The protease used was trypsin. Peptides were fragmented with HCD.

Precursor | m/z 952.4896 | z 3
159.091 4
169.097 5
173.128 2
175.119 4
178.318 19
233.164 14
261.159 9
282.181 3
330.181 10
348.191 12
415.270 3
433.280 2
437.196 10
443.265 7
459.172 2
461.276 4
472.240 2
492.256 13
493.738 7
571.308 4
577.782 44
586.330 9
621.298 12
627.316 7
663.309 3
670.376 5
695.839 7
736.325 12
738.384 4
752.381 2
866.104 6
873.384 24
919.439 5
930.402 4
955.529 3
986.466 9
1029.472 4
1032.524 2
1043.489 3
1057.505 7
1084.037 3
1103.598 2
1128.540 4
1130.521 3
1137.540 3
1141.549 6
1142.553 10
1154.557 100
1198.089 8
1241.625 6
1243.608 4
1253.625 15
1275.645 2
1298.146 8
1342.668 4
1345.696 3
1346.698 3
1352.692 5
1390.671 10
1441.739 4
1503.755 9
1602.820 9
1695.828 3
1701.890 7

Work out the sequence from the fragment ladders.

The precursor's neutral mass is 2854.447 Da, given m/z 952.4896 and charge 3+.

Here is the y series, read from the C-terminus and starting from water plus a proton (19.018):
y1 175.119: +156.101 = R
y 492.256: +317.137 = possibly M + W
y 621.298: +129.042 = E
y 736.325: +115.027 = D
y 873.384: +137.059 = H
y 986.466: +113.082 = L/I
y 1057.505: +71.039 = A
y 1154.557: +97.052 = P
y 1253.625: +99.068 = V
y 1352.692: +99.067 = V
y 1695.828: +343.136 = a gap (residues unknown)
From the end of the y ladder to the whole peptide (MH+): 1159.63 = a gap (residues unknown)

In the b series, reading runs from the N-terminus and begins at a proton (1.007):
b2 261.159: +260.152 = possibly F + L/I
b3 348.191: +87.032 = S
b4 461.276: +113.085 = L/I
b 919.439: +458.163 = a gap (residues unknown)
b 1032.524: +113.085 = L/I
b 1275.645: +243.121 = possibly D + K, or R + S
b 1390.671: +115.026 = D
b 1503.755: +113.084 = L/I
b 1602.820: +99.065 = V
b 1701.890: +99.070 = V

Joining the ladders at b 1032.524 and y 1695.828: 128.11 = K
Joining the ladders at b 1275.645 and y 1695.828: 115.01 = D

Reading, N- to C-terminus: <gap 260.152>SL<gap 458.163>LKDDLVVPALHDE<gap 317.137>R (unresolved stretches are given as masses). Each L may be isoleucine.

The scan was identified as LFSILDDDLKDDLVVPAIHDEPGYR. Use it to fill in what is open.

260.152 = LF (calculated 260.152)
458.163 = LDDD (calculated 458.165)
317.137 = PGY (calculated 317.138)
Its calculated mass is 2854.439 Da, and the precursor gives 2854.447.

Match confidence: high, 99%
Assignments: 169.097: internal-PA, 175.119: y1, 233.164: a2, 261.159: b2, 282.181: internal-PAI, 330.181: b3-H2O, 348.191: b3, 433.280: a4, 437.196: y7²⁺, 443.265: b4-H2O, 459.172: internal-LDDD, 461.276: b4, 472.240: internal-DDLK, 492.256: y4, 493.738: y8²⁺, 577.782: y10²⁺, 621.298: y5, 627.316: y11²⁺, 663.309: internal-PAIHDE, 695.839: b12²⁺, 736.325: y6, 752.381: b13²⁺, 873.384: y7, 919.439: b8, 986.466: y8, 1032.524: b9, 1057.505: y9, 1084.037: y19²⁺, 1137.540: y10-NH3, 1141.549: y20²⁺, 1154.557: y10, 1198.089: y21²⁺, 1253.625: y11, 1275.645: b11, 1298.146: y23²⁺, 1352.692: y12, 1390.671: b12, 1503.755: b13, 1602.820: b14, 1695.828: y15, 1701.890: b15